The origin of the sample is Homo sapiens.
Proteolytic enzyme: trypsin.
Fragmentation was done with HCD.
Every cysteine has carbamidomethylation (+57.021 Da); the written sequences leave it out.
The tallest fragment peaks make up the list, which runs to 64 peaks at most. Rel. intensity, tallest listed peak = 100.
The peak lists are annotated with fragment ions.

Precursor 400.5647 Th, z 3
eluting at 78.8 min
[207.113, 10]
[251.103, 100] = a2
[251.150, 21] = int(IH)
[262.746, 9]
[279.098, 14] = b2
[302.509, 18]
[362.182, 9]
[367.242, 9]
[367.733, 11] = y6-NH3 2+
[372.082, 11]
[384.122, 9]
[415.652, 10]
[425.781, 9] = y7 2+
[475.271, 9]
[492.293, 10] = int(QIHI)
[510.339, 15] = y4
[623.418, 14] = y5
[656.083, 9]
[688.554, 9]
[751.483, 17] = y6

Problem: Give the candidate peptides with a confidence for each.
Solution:
1) DYAVQIHILK - near certain, 99%